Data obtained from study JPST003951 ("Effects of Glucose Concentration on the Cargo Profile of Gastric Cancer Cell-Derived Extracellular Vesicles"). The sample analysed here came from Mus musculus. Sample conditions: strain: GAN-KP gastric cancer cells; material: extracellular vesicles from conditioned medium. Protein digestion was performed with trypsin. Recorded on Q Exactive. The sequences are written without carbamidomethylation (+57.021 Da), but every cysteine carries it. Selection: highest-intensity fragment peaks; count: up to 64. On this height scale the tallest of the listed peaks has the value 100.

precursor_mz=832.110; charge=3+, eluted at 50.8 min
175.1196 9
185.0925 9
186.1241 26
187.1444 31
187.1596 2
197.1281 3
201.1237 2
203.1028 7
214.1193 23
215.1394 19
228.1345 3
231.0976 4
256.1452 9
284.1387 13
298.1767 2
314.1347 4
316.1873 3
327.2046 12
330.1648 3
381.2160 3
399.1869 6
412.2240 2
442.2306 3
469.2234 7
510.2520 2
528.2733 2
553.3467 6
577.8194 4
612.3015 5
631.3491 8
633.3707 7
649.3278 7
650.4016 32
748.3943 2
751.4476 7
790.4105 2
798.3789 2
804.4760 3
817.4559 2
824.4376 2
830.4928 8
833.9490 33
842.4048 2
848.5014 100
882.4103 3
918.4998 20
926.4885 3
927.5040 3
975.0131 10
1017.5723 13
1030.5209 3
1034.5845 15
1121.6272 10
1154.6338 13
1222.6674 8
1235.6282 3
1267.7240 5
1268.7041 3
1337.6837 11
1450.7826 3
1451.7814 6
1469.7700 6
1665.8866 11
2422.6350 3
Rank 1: TITTEPWPVSDLHVTSVGVTQAR
Probability correct: 99%
PTMs: none
Molecular formula: C110H176N30O36
Calculated mass: 2493.2864 Da
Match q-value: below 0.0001
Protein: Receptor-type tyrosine-protein phosphatase eta (Ptprj, Q64455)
Residues: 116-138
Species: Mus musculus
Measured neutral mass: 2493.308 Da
Residues whose order the peaks leave open: T1-I2, T4-E5, P8-V9, S10-D11, S16-V17, G18-A22
Ion assignments: [(175.12, "y1"), (187.14, "a2"), (197.13, "b2-H2O"), (215.14, "b2"), (298.18, "b3-H2O"), (316.19, "b3"), (399.19, "internal-PVSD"), (528.27, "b5-H2O"), (577.82, "y11++"), (631.35, "y6"), (649.33, "internal-PVSDLH"), (817.46, "y8"), (824.44, "y16-H2O++"), (918.50, "y9"), (926.49, "y17++"), (975.01, "y18++"), (1017.57, "y10"), (1030.52, "y19-H2O++"), (1154.63, "y11"), (1267.72, "y12"), (1451.78, "y14-H2O"), (1469.77, "y14"), (1665.89, "y16")]